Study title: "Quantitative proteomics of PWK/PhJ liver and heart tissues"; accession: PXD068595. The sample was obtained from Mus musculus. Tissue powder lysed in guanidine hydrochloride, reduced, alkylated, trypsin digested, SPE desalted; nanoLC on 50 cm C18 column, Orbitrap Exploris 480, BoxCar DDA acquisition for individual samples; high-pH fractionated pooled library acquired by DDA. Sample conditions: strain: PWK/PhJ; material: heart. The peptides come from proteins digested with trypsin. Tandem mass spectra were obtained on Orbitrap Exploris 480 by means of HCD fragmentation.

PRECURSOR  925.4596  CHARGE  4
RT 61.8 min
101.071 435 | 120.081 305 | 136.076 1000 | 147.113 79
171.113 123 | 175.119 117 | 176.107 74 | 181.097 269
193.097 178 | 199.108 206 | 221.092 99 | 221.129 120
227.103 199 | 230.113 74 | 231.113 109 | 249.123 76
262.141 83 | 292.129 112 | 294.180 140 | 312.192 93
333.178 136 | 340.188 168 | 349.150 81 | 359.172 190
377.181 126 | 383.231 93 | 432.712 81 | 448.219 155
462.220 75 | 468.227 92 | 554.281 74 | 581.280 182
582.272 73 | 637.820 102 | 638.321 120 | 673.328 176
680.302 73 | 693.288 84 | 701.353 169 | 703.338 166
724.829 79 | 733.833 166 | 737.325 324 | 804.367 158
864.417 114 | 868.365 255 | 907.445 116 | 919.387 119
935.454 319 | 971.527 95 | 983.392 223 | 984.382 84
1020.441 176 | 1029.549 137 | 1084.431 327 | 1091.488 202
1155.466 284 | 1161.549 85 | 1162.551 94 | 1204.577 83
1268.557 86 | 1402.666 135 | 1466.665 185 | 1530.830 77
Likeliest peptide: FTQAGSEVSALLGRIPSAVGYQPTLATDMGTM(+15.99)QER [0.90]
Molecular formula: C158H256N44O54S2
Backbone bonds with an ion: 14 of 34
Protein's organism: Mus musculus
Precursor neutral mass: 3697.809 Da
Peak labels:
imm(Q)	101.071
imm(F)	120.081
imm(Y)	136.076
int(LG)	171.113
y1	175.119
int(PT-H2O)	181.097
int(GY-CO)	193.097
int(PT)	199.108
int(GY)	221.092
a2	221.129
int(TQ)	230.113
b2-H2O	231.113
b2	249.123
int(YQ)	292.129
int(PTL-H2O)	294.180
int(PTL)	312.192
int(GYQ)	349.150
b3-H2O	359.172
b3	377.181
int(PTLA)	383.231
b4	448.219
y6-CH4SO	673.328
y5	680.302
y13-H2O²⁺	724.829
y13²⁺	733.833
y6	737.325
y7-CH4SO	804.367
y7	868.365
y8-CH4SO	919.387
b20²⁺	971.527
y8	983.392
y9-CH4SO	1020.441
y9	1084.431
y10	1155.466
y11	1268.557
y13-CH4SO	1402.666
y13	1466.665
b15	1530.830